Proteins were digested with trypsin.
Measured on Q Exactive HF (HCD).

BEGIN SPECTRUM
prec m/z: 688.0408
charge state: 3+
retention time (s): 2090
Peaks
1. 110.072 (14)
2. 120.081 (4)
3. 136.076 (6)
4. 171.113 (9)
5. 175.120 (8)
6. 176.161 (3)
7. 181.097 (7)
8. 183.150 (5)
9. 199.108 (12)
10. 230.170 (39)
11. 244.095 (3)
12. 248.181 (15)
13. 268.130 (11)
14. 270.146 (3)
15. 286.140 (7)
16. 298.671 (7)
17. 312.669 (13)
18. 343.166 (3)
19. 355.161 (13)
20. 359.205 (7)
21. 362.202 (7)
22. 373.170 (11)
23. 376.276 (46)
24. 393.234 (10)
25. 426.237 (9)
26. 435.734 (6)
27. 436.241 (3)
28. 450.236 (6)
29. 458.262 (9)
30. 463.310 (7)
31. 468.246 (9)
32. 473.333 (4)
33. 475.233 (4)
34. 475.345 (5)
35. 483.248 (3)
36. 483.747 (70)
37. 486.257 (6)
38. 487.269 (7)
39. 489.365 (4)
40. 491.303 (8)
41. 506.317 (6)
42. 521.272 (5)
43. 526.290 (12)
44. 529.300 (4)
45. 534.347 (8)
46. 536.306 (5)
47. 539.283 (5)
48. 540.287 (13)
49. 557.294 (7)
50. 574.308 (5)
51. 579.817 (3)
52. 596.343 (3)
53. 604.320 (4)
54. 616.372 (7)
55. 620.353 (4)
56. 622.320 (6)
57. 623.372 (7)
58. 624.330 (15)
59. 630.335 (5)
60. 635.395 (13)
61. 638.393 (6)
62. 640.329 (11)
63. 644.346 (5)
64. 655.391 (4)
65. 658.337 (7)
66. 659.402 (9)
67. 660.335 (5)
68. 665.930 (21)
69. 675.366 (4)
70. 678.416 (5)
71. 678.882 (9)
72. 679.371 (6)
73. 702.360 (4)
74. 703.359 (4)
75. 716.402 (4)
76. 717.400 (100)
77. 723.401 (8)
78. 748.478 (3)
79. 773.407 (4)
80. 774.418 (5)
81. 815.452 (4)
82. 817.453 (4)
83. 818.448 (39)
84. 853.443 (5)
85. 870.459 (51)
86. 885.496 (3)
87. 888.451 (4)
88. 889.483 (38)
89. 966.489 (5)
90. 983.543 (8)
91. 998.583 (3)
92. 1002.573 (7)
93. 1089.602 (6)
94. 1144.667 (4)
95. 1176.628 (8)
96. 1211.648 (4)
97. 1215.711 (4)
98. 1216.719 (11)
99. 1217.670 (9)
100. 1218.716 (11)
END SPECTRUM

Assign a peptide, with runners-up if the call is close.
{"(tmt)-EQHVQDIIPINSHFR": "very strong"}

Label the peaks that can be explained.
- b6^2, 483.747
- y7, 870.459
- cleaved tag, 230.170
- b3, 624.330
- immonium H, 110.072
- b3^2, 312.669
- b7^2, 540.287
- b5^2, 426.237
- y8, 983.543
- b4, 723.401
- y1, 175.120
- b2, 487.269
- b4^2, 362.202
- y7^2, 435.734
- b6, 966.489
- y7-NH3, 853.443
- y10, 1211.648
- y6, 773.407
- immonium F, 120.081
- b6-NH3^2, 475.233
- a3, 596.343

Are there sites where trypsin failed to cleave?
No, none.

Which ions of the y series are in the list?
y1, y6, y7, y8 and y10.

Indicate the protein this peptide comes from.
Inositol polyphosphate 5-phosphatase OCRL (Ocrl, D3ZGS3), residues 52 to 66.